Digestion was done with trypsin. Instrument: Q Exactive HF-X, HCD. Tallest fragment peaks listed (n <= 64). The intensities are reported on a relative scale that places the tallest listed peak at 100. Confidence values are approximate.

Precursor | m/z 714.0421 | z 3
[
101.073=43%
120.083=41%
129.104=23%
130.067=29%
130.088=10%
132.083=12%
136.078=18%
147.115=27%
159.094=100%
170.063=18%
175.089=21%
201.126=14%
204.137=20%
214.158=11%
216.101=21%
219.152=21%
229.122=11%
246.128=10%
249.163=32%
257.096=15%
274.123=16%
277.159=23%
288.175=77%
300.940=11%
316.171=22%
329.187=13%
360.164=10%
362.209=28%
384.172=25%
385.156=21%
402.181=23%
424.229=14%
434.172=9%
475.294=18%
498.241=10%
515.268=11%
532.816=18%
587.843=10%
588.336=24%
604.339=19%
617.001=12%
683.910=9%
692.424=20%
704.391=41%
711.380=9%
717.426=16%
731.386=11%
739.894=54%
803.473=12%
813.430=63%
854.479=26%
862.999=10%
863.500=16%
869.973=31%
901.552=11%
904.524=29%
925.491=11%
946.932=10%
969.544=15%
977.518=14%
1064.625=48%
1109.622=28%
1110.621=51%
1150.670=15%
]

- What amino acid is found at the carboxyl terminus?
  Lysine, written K.

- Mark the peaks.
  147.115 -> y1 +K; 204.137 -> y2 +G; 362.209 -> y4 +GT; 475.294 -> y5 +I; 604.339 -> y6 +E; 717.426 -> y7 +I; 854.479 -> y8 +H; 1064.625 -> y10 +PI; 532.816 -> y10^2; 711.380 -> y13^2 +NDQ; 739.894 -> y14^2 +G; 813.430 -> y15^2 +F; 869.973 -> y16^2 +L; 977.518 -> y18^2 +SQ; 274.123 -> b2 +WS; 402.181 -> b3 +Q; 515.268 -> b4 +L; 129.104 -> y1-H2O; 130.088 -> y1-NH3; 587.843 -> y11-H2O^2; 588.336 -> y11-NH3^2; 731.386 -> y14-NH3^2; 925.491 -> y17-NH3^2; 384.172 -> b3-H2O; 385.156 -> b3-NH3; 498.241 -> b4-NH3; 246.128 -> a2; 216.101 -> internal-SQ; 329.187 -> internal-SQL; 434.172 -> internal-FGND; 101.073 -> Q immonium; 120.083 -> F immonium; 159.094 -> W immonium

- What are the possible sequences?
  WSQLFGNDQPIHIEIGTGK, 0.99

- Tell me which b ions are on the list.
  b2, b3 and b4.

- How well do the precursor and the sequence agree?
  Referenced to the computed m/z of 714.0322, the error is +13.8 ppm.

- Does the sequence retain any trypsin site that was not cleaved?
  None present.